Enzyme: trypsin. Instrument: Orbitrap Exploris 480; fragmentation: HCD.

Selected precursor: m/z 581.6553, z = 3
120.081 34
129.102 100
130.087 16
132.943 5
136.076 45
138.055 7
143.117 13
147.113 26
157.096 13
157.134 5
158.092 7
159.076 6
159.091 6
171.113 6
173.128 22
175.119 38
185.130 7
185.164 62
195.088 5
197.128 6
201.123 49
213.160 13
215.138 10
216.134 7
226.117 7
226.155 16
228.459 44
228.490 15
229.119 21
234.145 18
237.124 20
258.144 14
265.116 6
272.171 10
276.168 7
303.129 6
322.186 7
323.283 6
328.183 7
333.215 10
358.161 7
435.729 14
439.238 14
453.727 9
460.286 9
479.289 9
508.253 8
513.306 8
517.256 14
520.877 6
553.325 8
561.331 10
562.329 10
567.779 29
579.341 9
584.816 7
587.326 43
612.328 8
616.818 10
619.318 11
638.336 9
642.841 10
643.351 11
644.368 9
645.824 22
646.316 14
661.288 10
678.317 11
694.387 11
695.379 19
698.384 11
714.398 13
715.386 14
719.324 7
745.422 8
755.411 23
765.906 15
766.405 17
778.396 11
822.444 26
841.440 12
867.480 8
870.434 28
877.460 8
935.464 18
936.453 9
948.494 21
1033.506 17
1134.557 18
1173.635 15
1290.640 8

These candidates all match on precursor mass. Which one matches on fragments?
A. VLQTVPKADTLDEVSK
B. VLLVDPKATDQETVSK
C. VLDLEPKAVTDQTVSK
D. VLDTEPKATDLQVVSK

Final answer: C, VLDLEPKAVTDQTVSK. The counts of b and y ions that match are 8 for A, 7 for B, 15 for C and 8 for D.

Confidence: 0.99
What each peak is:
129.102: y1-H2O
130.087: y1-NH3
147.113: y1
185.164: a2
213.160: b2
216.134: y2-H2O
234.145: y2
328.183: b3
333.215: y3
358.161: int. DLE
439.238: y8^2
562.329: y5
587.326: y11^2
642.841: y12-H2O^2
755.411: b14^2
765.906: y14^2
766.405: y14^2 isotope
778.396: y7
822.444: y15^2
877.460: y8
948.494: y9
1173.635: y11